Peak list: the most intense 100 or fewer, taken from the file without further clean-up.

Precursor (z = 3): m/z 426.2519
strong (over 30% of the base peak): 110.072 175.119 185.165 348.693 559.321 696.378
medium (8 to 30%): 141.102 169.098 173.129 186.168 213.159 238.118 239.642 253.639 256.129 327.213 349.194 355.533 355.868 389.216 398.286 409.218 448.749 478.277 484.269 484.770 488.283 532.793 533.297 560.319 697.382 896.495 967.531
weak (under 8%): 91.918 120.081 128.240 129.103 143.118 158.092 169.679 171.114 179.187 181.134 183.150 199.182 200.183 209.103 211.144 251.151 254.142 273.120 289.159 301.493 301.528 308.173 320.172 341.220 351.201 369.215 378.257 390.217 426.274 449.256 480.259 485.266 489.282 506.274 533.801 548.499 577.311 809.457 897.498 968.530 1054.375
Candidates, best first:
1. VIPASLHAVVDR [confident]
Mods: none
Calculated monoisotopic mass: 1275.7299 Da
Error: +3.1 ppm
Intensity explained: 79%
Cleavages seen: 9 of 11
Residues whose order the peaks leave open: V1-I2, V10-D11
Assigned peaks: a2 185.165, y5 559.321, imm H 110.072, y1 175.119, y6 696.378, y6^2 348.693, int(PA-CO) 141.102, y4 488.283, int(PAS) 256.129, int(PA) 169.098, y9^2 484.269, y10^2 532.793, y8 896.495, b2 213.159, y10^3 355.533, y3 389.216, y6+i 697.382, int(PAS-H2O) 238.118, y6^2+i 349.194, y8^2 448.749, y9 967.531, y10^3+i 355.868, y9^2+i 484.770, y10^2+i 533.297, a2+i 186.168, int(ASLH) 409.218, y9+i 968.530, y8+i 897.498, int(IP) 211.144, y7 809.457, int(PASLHA) 577.311, int(PASLH) 506.274, int(HA) 209.103, y3+i 390.217, int(IPAS) 369.215, int(AV-CO) 143.118, int(LH) 251.151, y2-NH3 273.120, int(IP-CO) 183.150, y1-NH3 158.092, y4+i 489.282, y10^2+2i 533.801, int(HAV) 308.173, int(AV) 171.114

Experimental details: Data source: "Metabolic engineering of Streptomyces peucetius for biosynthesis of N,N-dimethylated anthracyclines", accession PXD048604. The sample was prepared from Streptomyces peucetius subsp. caesius. Protein digestion was performed with trypsin. Instrument: Q Exactive HF (fragmentation by HCD).